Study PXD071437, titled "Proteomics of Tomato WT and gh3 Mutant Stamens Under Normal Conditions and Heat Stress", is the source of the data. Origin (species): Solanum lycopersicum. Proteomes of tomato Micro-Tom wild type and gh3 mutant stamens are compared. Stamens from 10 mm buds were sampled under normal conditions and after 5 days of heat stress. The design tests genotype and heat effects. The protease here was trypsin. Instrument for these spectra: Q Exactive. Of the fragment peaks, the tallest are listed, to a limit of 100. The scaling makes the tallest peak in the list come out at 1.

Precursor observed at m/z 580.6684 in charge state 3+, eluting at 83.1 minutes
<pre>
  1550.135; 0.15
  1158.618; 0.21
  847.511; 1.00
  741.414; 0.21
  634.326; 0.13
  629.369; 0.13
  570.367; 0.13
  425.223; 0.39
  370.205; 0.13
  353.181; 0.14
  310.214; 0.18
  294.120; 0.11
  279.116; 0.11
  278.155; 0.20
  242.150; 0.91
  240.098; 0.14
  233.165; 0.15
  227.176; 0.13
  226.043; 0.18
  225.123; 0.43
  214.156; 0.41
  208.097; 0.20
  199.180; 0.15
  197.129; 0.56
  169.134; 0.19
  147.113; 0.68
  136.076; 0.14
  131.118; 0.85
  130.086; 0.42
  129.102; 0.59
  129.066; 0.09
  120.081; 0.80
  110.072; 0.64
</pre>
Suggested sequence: LQQLVSSHPVLLFMK [almost certain, 99%]
Mods: none | Elemental formula: C81H134N20O20S | Precursor mass error: +1.7 ppm | Bonds covered: 7 of 14 | From protein: Thioredoxin domain-containing protein (LOC101246589, A0A3Q7F5W7) | Protein positions: 159-173
Fragment ions:
147.113,y1
278.155,y2
425.223,y3
847.511,y7
1158.618,y10
242.150,b2
370.205,b3
129.102,y1-18
130.086,y1-17
741.414,y13-17(2+)
225.123,b2-17
353.181,b3-17
214.156,a2
169.134,internal PV-28
197.129,internal PV
199.180,internal LL-28
227.176,internal LL
279.116,internal FM
310.214,internal PVL
570.367,internal PVLLF
110.072,H immonium
120.081,F immonium